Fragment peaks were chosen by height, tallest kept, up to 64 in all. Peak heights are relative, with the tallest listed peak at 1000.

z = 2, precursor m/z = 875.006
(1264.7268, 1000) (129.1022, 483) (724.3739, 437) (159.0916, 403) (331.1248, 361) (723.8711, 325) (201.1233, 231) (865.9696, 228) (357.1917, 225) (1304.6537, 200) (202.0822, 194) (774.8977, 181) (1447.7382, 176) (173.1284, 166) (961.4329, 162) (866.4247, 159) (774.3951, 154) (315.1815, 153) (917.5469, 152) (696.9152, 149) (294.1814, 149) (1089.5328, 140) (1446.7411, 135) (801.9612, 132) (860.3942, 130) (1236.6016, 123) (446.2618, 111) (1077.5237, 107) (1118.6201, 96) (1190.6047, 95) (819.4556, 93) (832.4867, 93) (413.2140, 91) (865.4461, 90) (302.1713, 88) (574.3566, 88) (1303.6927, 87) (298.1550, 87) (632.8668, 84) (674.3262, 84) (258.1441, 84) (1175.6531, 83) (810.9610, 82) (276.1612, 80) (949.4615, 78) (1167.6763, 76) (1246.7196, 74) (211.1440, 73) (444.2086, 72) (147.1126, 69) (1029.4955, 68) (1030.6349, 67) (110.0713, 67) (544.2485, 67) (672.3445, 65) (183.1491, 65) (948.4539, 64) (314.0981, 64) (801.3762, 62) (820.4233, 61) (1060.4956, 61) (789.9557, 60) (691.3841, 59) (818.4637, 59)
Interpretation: LGWKPHITLEKGLEK 99%
Chemical formula: C82H133N21O21; Monoisotopic mass: 1747.9985 Da; Bond coverage: 9 of 14; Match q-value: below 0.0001; Source protein: UDP-glucuronate decarboxylase (Amuc_1726, B2UMI8); Residues: 287-301; Protein's organism: Akkermansia muciniphila; Neutral mass: 1747.997 Da
Ion assignments: Imm-H at 110.07 | y1-H2O at 129.10 | y1 at 147.11 | Imm-W at 159.09 | y2-H2O at 258.14 | b3 at 357.19 | y4 at 446.26 | y5 at 574.36 | y11++ at 632.87 | y12++ at 696.92 | y13++ at 789.96 | b14++ at 801.96 | y14++ at 818.46 | b7 at 832.49 | y10 at 1167.68 | b10 at 1175.65 | y11-H2O at 1246.72 | y11 at 1264.73

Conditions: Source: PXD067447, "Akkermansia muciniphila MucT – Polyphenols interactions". The sample was taken from Akkermansia muciniphila ATCC BAA-835. Conditions of this sample: strain: MucT (ATCC BAA-835); material: cells; medium: basal medium; treatment: vehicle control; time: 21 h. Digestion: trypsin. Spectra were recorded on Orbitrap Exploris 480 using HCD fragmentation.